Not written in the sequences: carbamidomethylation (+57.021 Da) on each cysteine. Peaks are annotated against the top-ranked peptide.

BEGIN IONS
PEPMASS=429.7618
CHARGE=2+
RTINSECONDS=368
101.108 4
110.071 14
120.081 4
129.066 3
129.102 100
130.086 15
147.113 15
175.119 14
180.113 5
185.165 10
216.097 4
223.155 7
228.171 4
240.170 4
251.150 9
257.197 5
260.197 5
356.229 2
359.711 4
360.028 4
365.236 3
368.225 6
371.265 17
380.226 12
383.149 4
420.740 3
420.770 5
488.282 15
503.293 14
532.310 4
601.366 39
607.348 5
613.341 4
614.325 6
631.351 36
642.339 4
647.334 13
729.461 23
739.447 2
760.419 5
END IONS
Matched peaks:
- 631.351: y5
- 175.119: y1
- 503.293: y4
- 380.226: y6 2+
- 614.325: y5-NH3
- 101.108: imm K
- 613.341: y5-H2O
- 228.171: b2
- 356.229: b3
Shortlist:
1. VKQLTNR: toss-up, 45%
2. KVQTQVR: long shot, 20%
3. VKQGTGLR: long shot, 10%
The evidence is split between these peptides.
Measured neutral mass: 857.509 Da

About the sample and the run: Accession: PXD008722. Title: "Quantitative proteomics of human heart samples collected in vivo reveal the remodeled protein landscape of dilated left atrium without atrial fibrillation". The sample was obtained from Homo sapiens. Experimental condition: material: right atrium biopsy; clinical group: mitral valve regurgitation; fraction: 5. The digestion used trypsin. Instrument: Q Exactive, HCD.